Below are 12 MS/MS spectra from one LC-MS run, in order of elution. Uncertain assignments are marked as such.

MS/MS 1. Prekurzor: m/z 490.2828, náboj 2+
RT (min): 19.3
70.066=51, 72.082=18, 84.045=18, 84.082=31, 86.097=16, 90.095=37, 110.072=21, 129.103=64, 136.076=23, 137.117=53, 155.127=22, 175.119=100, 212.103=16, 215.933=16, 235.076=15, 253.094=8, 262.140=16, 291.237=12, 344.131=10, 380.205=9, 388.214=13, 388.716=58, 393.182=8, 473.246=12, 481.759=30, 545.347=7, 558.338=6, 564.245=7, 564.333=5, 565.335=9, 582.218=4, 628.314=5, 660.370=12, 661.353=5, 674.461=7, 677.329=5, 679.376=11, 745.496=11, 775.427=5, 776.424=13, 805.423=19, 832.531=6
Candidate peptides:
1. M[Oxidation]SAAQALK[Label:13C(6)15N(2)]K[Label:13C(6)15N(2)]	leaning
Ion assignments: immonium Q-NH3 84.045, immonium L/I 86.097, y1-H2O 137.117, y1 155.127, b2 235.076, y2 291.237, y6 674.461, y7 745.496, y8 832.531

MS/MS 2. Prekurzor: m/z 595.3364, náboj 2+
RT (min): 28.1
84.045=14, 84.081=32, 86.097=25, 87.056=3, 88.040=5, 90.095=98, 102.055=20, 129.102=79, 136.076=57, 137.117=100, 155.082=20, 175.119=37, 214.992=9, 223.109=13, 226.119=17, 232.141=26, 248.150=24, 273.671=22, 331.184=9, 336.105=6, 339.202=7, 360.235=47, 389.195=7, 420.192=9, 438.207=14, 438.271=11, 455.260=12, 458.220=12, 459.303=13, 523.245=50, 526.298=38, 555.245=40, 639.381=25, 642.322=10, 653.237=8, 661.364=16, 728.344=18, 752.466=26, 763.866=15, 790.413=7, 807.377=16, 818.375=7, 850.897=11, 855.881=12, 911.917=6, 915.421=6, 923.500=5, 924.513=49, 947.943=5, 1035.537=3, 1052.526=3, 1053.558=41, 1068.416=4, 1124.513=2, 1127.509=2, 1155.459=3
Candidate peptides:
1. K[Label:13C(6)15N(2)]EGDLLAAQAR[Label:13C(6)15N(4)]	confident
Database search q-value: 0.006
Protein match: Prelamin-A/C (Lmna, P48678)
Organism: Mus musculus
Order not shown by the fragments: G3-D4, A8-R11
Ion assignments: immonium E-H2O 84.045, immonium L/I 86.097, immonium D 88.040, immonium E 102.055, b2-H2O 248.150, b4 438.207, y4 455.260, y5 526.298, y6 639.381, y7 752.466, y9 924.513, y10-H2O 1035.537, y10 1053.558

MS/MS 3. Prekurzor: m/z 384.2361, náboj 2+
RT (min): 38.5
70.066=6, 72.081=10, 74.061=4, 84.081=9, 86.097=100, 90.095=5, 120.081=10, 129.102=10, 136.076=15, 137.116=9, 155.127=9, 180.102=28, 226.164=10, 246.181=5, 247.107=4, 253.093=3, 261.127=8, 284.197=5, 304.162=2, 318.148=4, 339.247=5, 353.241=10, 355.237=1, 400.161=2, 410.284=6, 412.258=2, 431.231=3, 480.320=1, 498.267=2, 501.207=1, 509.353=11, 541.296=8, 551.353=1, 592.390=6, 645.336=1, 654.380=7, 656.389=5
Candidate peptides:
1. ILGADLR[Label:13C(6)15N(4)]	doubtful
2. IIGADLR[Label:13C(6)15N(4)]	doubtful
These differ only by I and L, which have the same mass.
Ion assignments, assuming the first: immonium L/I 86.097, b3 284.197, b4 355.237, y5 541.296, y6 654.380

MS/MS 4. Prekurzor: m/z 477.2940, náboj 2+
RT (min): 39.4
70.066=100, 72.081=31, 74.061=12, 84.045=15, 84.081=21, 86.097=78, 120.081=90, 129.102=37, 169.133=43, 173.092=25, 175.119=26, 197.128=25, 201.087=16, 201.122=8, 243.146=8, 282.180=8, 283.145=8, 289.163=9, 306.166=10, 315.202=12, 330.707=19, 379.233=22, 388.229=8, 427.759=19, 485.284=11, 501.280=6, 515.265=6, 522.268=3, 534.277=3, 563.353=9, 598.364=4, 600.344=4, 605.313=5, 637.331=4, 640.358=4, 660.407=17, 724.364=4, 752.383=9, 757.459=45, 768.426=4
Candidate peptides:
1. VPPPPLAPR[Label:13C(6)15N(4)]	confident
Protein match: Adenylyltransferase and sulfurtransferase MOCS3 (Mocs3, A2BDX3)
Organism: Mus musculus
Order not shown by the fragments: P5-A7, P8-R9
Ion assignments: immonium P 70.066, immonium V 72.081, immonium L/I 86.097, a2 169.133, b2 197.128, y2 282.180, y6++ 330.707, y7++ 379.233, y8++ 427.759, y5 563.353, y6 660.407, y7 757.459

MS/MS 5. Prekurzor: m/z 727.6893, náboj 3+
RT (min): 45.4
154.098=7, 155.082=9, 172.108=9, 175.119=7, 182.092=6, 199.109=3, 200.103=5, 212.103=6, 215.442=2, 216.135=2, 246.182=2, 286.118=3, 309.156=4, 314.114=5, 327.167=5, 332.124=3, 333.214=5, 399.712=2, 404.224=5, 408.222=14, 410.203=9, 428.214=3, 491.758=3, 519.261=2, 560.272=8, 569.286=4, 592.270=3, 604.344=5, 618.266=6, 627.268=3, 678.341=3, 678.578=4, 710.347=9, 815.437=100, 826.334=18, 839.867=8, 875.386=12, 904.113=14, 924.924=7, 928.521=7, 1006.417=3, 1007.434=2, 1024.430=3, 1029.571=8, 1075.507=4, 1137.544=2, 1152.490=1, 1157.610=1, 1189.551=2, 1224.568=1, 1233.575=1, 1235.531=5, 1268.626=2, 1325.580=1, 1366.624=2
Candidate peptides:
1. KSTSSS[Phospho]PAPTQTLPNSITQR	leaning
2. KSTSS[Phospho]SPAPTQTLPNSITQR	doubtful
3. KSTS[Phospho]SSPAPTQTLPNSITQR	doubtful
These differ only in where the modification sits.
Protein match: Treacle protein (Tcof1, O08784)
Organism: Mus musculus
Ion assignments, assuming the first: y1 175.119, b2-NH3 199.109, int. PN 212.103, b2 216.135, int. PTQ-H2O 309.156, int. PTQ 327.167, y7-NH3++ 399.712, y3 404.224, y7++ 408.222, int. PTQT 428.214, b6-H3PO4 560.272, y5 604.344, b12-H2O++ 618.266, b12++ 627.268, y7 815.437, b8 826.334, y8 928.521, b10-H2O 1006.417, b10 1024.430, y9 1029.571, b11 1152.490, y10 1157.610, b12-H2O 1235.531, b13 1366.624

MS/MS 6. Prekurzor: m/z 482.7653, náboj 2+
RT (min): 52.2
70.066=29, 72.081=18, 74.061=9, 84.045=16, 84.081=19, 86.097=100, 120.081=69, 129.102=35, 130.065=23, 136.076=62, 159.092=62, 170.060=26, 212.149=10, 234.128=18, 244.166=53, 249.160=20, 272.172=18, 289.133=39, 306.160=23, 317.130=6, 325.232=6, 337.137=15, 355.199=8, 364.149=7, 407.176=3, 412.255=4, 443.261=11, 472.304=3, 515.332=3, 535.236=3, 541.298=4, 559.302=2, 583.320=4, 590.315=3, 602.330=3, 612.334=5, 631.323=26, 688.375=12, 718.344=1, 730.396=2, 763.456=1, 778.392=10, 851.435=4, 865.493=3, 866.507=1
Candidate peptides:
1. LYSEFLGK[Label:13C(6)15N(2)]	leaning
Ion assignments: immonium E-H2O 84.045, immonium L/I 86.097, immonium F 120.081, immonium Y 136.076, y2 212.149, a2 249.160, y3 325.232, int. SEF 364.149, y4 472.304, y6 688.375, y7 851.435

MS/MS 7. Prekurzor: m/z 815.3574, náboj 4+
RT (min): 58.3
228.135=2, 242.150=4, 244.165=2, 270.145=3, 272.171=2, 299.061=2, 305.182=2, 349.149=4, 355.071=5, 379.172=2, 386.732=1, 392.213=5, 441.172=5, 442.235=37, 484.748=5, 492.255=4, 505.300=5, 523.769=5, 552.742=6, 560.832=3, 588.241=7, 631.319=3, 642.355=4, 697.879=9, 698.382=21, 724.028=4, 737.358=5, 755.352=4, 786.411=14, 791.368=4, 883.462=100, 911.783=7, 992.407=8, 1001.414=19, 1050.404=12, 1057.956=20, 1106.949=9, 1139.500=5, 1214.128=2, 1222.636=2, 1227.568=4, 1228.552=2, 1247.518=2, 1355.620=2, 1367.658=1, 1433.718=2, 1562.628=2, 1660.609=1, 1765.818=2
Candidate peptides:
1. TSDHFSS[Phospho]MGSIDSLDHSSQLYPSGHLSSAK	doubtful
2. TSDHFSSMGS[Phospho]IDSLDHSSQLYPSGHLSSAK	doubtful
3. TSDHFS[Phospho]SMGSIDSLDHSSQLYPSGHLSSAK	doubtful
4. TSDHFSSMGSIDS[Phospho]LDHSSQLYPSGHLSSAK	doubtful
These differ only in where the modification sits.
Ion assignments, assuming the first: int. QL 242.150, y3 305.182, int. PSGH 379.172, y4 392.213, b4 441.172, y9++ 442.235, int. PSGHL 492.255, y5 505.300, y10++ 523.769, b5 588.241, y6 642.355, y8 786.411, y9 883.462, b19-H3PO4++ 1001.414, b19++ 1050.404, b20-H3PO4++ 1057.956, b20++ 1106.949, b21-H3PO4++ 1139.500, b15-H3PO4 1562.628, b15 1660.609

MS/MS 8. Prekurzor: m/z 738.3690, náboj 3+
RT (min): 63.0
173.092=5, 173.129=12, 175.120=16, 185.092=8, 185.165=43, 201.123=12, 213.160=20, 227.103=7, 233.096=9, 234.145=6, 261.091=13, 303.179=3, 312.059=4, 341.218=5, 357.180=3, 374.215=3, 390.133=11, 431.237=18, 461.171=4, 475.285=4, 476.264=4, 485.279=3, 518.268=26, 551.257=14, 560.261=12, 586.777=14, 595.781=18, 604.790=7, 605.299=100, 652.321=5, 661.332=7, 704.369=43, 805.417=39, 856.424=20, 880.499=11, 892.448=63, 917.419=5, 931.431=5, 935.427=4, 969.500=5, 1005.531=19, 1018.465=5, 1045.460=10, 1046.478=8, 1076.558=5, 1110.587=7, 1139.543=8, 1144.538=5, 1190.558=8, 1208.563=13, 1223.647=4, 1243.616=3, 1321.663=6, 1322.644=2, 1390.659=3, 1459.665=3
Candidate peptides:
1. SGS[Phospho]PGRVLTTTALSTVSSGAQR	leaning
2. S[Phospho]GSPGRVLTTTALSTVSSGAQR	doubtful
These differ only in where the modification sits.
Protein match: CLIP-associating protein 2 (Clasp2, Q8BRT1)
Organism: Mus musculus
Ion assignments, assuming the first: int. TA 173.092, int. LS-CO 173.129, y1 175.120, int. VL-CO 185.165, int. LS 201.123, int. VL 213.160, y2 303.179, b3 312.059, y3 374.215, y4 431.237, y5 518.268, b11-H2O++ 560.261, b12-H2O++ 595.781, b12++ 604.790, y6 605.299, b13-H2O++ 652.321, b13++ 661.332, y7 704.369, y8 805.417, y9 892.448, b9-H2O 917.419, b9 935.427, y10 1005.531, b10-H2O 1018.465, y11 1076.558, b12-H3PO4 1110.587, b12-H2O 1190.558, b12 1208.563, b13 1321.663, b14-H2O 1390.659

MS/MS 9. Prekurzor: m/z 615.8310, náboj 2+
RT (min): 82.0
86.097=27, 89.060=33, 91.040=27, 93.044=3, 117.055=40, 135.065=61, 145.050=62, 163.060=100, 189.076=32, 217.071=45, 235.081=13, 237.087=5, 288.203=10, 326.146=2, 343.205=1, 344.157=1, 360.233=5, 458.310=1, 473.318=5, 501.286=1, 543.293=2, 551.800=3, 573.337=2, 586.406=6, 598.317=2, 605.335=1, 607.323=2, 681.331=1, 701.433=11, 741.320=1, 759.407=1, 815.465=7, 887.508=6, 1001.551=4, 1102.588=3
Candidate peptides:
1. GATNWDLIGRK	fairly confident
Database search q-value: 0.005
Protein match: Protein RCC2 (Rcc2, Q8BK67)
Organism: Mus musculus
Order not shown by the fragments: G1-A2, G9-K11
Ion assignments: immonium L/I 86.097, b4-H2O 326.146, y3-NH3 343.205, b4 344.157, y3 360.233, y4 473.318, y8++ 501.286, y9-NH3++ 543.293, y9++ 551.800, y5 586.406, precursor-NH3++ 607.323, y6 701.433, b7-NH3 741.320, y7 887.508, y8 1001.551, y9 1102.588

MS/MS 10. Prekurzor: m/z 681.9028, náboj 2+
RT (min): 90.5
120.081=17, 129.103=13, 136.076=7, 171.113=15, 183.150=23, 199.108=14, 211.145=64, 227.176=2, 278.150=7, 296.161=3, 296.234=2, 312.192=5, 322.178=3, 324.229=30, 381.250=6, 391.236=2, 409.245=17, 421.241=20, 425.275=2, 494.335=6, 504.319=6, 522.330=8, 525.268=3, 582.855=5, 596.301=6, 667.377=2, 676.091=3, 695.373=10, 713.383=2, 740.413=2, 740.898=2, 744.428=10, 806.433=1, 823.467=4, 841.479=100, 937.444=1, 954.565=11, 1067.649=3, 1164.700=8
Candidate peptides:
1. PTPLLPPSATAAVK	fairly confident
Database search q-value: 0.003
Protein match: KH domain-containing, RNA-binding, signal transduction-associated protein 1 (Khdrbs1, Q60749)
Organism: Mus musculus
Order not shown by the fragments: P1-T2, P7-K14
Ion assignments: y1-H2O 129.103, a2 171.113, int. PL-CO 183.150, b2 199.108, int. PL 211.145, int. LL 227.176, b3-H2O 278.150, b3 296.161, int. TPL 312.192, int. PLL 324.229, a4 381.250, b4-H2O 391.236, b4 409.245, y9++ 421.241, int. TPLL 425.275, a5 494.335, b5-H2O 504.319, b5 522.330, int. PPSATA 525.268, y12++ 582.855, y8 744.428, y9-H2O 823.467, y9 841.479, y10 954.565, y11 1067.649, y12 1164.700

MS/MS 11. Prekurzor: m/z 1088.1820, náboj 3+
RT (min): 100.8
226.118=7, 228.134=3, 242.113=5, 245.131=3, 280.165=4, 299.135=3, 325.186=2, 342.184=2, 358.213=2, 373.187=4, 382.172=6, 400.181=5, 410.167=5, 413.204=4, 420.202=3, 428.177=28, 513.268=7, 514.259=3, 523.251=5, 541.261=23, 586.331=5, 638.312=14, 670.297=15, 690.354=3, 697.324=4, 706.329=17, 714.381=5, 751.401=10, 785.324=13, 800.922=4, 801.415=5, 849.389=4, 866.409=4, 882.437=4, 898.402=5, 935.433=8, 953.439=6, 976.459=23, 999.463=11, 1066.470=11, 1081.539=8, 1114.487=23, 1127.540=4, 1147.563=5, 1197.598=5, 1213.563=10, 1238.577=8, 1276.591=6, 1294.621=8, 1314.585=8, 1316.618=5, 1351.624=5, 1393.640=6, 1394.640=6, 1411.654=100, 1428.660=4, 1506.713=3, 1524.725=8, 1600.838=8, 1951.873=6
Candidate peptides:
1. QMLTSSFASMPLP[Oxidation]GSGEIPTVDTIDSYMNR via the M+1 peak	tentative
2. QMLTSSFASM[Oxidation]PLPGSGEIPTVDTIDSYMNR via the M+1 peak	doubtful
3. QMLTSSFASMP[Oxidation]LPGSGEIPTVDTIDSYMNR via the M+1 peak	doubtful
These differ only in where the modification sits.
Protein match: High mobility group protein 20A (Hmg20a, Q9DC33)
Organism: Mus musculus
Ion assignments, assuming the first: int. ML 245.131, int. MPL 342.184, b3 373.187, int. PTVD 413.204, y3 420.202, y5 670.297, y12-H2O++ 697.324, y12++ 706.329, y6 785.324, b8-NH3 849.389, b8 866.409, y7 898.402, b9-H2O 935.433, b9 953.439, y8 999.463, b10-H2O 1066.470, y9 1114.487, y10 1213.563, b12-H2O 1276.591, b12 1294.621, y11 1314.585, y12-H2O 1393.640, y26++ 1394.640, y12 1411.654, y13-H2O 1506.713, y13 1524.725

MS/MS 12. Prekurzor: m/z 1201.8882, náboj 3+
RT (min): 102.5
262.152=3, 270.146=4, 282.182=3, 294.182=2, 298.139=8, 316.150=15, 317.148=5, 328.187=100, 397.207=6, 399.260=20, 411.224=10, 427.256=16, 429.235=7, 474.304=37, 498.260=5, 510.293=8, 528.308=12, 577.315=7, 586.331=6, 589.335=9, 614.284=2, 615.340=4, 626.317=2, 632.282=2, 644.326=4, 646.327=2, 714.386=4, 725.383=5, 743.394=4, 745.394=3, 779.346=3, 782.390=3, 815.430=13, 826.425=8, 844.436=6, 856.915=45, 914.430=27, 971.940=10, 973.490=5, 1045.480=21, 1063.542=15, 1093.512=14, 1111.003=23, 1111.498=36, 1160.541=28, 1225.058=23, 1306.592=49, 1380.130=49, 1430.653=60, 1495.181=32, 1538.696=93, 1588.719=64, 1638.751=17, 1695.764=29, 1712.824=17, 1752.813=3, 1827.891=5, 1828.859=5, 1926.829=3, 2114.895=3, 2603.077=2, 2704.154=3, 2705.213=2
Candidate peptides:
1. VIDVTSQTFYEVMFDDGSFSRDTFPEDIVSR via the M+1 peak	fairly confident
Protein match: Lysine-specific demethylase 4C (Kdm4c, Q8VCD7)
Organism: Mus musculus
Order not shown by the fragments: V1-I2, G17-D22, T23-F24, P25-E26, I28-V29, S30-R31
Ion assignments: y2 262.152, int. DVT-H2O 298.139, int. DVT 316.150, int. TSQ 317.148, b3 328.187, a4 399.260, b4 427.256, int. IDVT 429.235, y4 474.304, b5-H2O 510.293, b5 528.308, y5 589.335, b6 615.340, b7-H2O 725.383, b7 743.394, y7 815.430, b8-H2O 826.425, b8 844.436, y15++ 856.915, y16++ 914.430, y17++ 971.940, b9-H2O 973.490, y18++ 1045.480, y9 1063.542, y19++ 1111.003, y19++ isotope 1111.498, y20++ 1160.541, y21++ 1225.058, y22++ 1306.592, y23++ 1380.130, y24++ 1430.653, y27++ 1588.719, y29++ 1695.764, y15 1712.824

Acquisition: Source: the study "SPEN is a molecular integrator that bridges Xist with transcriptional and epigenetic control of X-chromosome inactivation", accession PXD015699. The biological material was derived from Mus musculus. Sample conditions: material: nuclear extract; extract: GFP-trap immunoprecipitate. The sample was digested using trypsin. The instrument in this experiment was Q Exactive HF-X; ions were fragmented by HCD.